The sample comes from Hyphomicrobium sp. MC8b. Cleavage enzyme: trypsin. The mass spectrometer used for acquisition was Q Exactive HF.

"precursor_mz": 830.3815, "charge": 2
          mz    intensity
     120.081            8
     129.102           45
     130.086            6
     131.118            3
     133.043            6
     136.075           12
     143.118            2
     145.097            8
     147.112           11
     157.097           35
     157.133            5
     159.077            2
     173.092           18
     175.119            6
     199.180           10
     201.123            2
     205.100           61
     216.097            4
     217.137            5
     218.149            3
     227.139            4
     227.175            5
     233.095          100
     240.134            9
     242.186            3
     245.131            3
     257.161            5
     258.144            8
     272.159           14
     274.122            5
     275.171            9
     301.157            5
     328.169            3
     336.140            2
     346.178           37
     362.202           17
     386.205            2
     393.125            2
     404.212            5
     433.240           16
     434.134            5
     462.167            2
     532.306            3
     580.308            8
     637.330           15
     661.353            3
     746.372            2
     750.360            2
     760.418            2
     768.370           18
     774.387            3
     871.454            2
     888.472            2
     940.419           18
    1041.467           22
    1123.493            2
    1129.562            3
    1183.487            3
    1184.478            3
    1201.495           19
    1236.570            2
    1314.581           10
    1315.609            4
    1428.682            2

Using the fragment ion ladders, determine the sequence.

The neutral mass of the precursor (m/z 830.3815, 2+) is 1658.748 Da.

y ladder as read from the C-terminus, with water plus a proton (19.018) as the base:
y1 147.112: +128.094 = K
y2 275.171: +128.059 = Q
y3 362.202: +87.031 = S
y4 433.240: +71.038 = A
y5 580.308: +147.068 = F
y6 637.330: +57.022 = G
y7 768.370: +131.040 = M
y9 940.419: +172.049 = a gap, perhaps D + G
y10 1041.467: +101.048 = T
y11 1201.495: +160.028 = C(+57.02)
y12 1314.581: +113.086 = L/I
From the last y ion up to MH+: 345.17 = a stretch of undetermined residues

Stepping through the b ions from the N-terminus, beginning from a proton (1.007):
b2 233.095: +232.088 = a gap, perhaps M + T
b3 346.178: +113.083 = L/I

These singly charged ions give only part of the sequence: {232.088}LLC[+57.0215]T{172.049}MGFASQK. Each L may be isoleucine.

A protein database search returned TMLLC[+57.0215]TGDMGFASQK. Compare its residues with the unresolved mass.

TM weighs 232.088, for the gap of 232.088.
GD weighs 172.048, for the gap of 172.049.
Its calculated mass is 1658.747 Da, and the precursor gives 1658.748.

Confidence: 0.99
Peak identities:
immonium F	120.081
y1-H2O+	129.102
y1-NH3+	130.086
immonium C(cam)	133.043
y1+	147.112
internal-TG	159.077
internal-LL-CO	199.180
a2+	205.100
internal-SQ	216.097
internal-ML-CO	217.137
internal-LL	227.175
b2+	233.095
internal-ML	245.131
y2-H2O+	257.161
y2-NH3+	258.144
internal-LC[+57.0215]	274.122
y2+	275.171
b3-H2O+	328.169
internal-MGF	336.140
b3+	346.178
y3+	362.202
y4+	433.240
internal-C[+57.0215]TGD	434.134
y5+	580.308
y6+	637.330
y7-H2O+	750.360
y7+	768.370
y9+	940.419
y10+	1041.467
y11-H2O+	1183.487
y11-NH3+	1184.478
y11+	1201.495
y12+	1314.581